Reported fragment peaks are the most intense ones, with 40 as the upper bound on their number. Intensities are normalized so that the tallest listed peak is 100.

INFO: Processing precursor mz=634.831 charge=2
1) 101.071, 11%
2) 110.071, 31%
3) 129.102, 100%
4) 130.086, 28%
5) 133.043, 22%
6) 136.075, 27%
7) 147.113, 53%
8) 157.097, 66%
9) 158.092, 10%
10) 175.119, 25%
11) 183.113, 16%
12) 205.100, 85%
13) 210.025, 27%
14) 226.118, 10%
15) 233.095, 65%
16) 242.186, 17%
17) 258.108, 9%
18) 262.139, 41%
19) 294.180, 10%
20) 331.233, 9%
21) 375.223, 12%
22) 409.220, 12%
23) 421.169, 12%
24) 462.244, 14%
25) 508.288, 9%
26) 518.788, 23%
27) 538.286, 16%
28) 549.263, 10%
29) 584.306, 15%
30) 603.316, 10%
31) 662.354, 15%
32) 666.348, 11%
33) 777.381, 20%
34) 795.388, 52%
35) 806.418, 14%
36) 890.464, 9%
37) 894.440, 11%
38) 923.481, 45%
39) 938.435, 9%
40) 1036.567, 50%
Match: TMLKEQYIDK
Estimated confidence: 99%
Runners-up: -
Chemical formula: C56H93N13O18S | Calculated monoisotopic mass: 1267.6482 Da | Explained intensity: 71% | Cleavages seen: 9 of 9 | Taxon: Mus musculus | Precursor neutral mass: 1267.647 Da | Order not shown by the fragments: none
Annotated peaks:
147.11 → y1
262.14 → y2
375.22 → y3
538.29 → y4
666.35 → y5
795.39 → y6
923.48 → y7
462.24 → y7²⁺
1036.57 → y8
518.79 → y8²⁺
584.31 → y9²⁺
233.10 → b2
603.32 → b5
894.44 → b7
129.10 → y1-H2O
130.09 → y1-NH3
777.38 → y6-H2O
205.10 → a2
242.19 → int LK
258.11 → int EQ
421.17 → int EQY
549.26 → int KEQY
101.07 → Q immonium
136.08 → Y immonium

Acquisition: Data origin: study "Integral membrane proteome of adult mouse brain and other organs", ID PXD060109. Sample source (organism): Mus musculus. Recorded for this sample: genotype: wild type; material: forebrain; extract: integral membrane fraction (carbonate-extracted); time: adult. Proteins were proteolysed with trypsin.